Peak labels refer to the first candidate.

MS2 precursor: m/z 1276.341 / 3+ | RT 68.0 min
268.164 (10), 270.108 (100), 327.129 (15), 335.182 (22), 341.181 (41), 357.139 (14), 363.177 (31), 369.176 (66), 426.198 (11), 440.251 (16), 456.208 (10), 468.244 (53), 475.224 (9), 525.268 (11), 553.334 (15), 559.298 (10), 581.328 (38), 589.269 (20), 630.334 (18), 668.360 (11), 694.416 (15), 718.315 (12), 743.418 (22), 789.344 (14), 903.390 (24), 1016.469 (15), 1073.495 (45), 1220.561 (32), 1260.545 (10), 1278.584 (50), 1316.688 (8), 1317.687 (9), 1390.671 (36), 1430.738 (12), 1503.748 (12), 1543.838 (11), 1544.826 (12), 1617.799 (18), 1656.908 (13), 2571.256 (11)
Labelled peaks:
- y3 +NE(cam)R, 475.224
- y4 +N, 589.269
- y5 +E, 718.315
- y6 +A, 789.344
- y7 +N, 903.390
- y8 +I, 1016.469
- y9 +G, 1073.495
- y10 +F, 1220.561
- y12 +LG, 1390.671
- y13 +L, 1503.748
- y14 +N, 1617.799
- b7, 668.360
- y11-NH3, 1260.545
- int(PVA), 268.164
- int(PGD), 270.108
- int(SPGD), 357.139
- int(PAGH), 363.177
- int(PGDV), 369.176
- int(PGDVV), 468.244
- int(PVAITA), 553.334
- int(PAGHPV), 559.298
- int(PGDVVI), 581.328
Rank 1: LSPGDVVIIPAGHPVAITASSNLNLLGFGINAENNE(cam)R
Estimated confidence: tentative
Neutral mass: 3826.001 Da

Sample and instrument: Enzyme used for proteolysis: trypsin. The data were collected using HCD fragmentation.